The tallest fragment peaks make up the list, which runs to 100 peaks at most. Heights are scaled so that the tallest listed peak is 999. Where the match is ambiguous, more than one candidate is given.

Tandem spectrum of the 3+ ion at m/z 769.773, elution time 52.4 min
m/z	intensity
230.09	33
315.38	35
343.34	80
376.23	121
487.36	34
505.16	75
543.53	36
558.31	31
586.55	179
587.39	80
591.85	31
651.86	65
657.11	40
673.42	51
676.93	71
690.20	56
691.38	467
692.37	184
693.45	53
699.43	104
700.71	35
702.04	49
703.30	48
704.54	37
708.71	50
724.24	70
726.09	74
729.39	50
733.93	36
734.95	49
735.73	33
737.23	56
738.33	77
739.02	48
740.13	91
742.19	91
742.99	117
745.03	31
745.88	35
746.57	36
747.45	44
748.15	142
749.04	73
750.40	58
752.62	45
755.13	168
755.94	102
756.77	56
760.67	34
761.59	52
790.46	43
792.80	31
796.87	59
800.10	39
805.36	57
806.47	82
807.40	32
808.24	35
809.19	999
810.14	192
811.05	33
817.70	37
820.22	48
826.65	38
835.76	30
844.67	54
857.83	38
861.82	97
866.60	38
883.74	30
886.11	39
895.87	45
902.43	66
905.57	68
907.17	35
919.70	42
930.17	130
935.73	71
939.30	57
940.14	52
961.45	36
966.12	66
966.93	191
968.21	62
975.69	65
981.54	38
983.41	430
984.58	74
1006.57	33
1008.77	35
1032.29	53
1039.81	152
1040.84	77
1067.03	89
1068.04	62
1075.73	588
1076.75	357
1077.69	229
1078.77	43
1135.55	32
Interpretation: [+229.1629]-ISGVIGPYRETVDSVEK[+229.1629] - high, 99%
Elemental formula: C97[13C]8H173N23[15N]2O32
Monoisotopic mass: 2306.2888 Da
Measured neutral mass: 2306.297 Da
Order not fixed by the main ion series: S2-V4, G6-R9, S14-E16
Identified fragments: 343.34 -> b1, 376.23 -> y1, 673.42 -> y4-H2O, 691.38 -> y4, 692.37 -> y4 13C, 699.43 -> b5, 806.47 -> y5, 807.40 -> y5 13C, 809.19 -> b13 2+, 861.82 -> y13 2+, 905.57 -> y6, 966.93 -> b16 2+, 983.41 -> y16 2+, 1006.57 -> y7, 1135.55 -> y8

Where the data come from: Source organism: Mus musculus. Protease for the digest: trypsin. Acquired on LTQ Orbitrap Velos with CID. Fragment masses are of low resolution, good to about 0.5 m/z.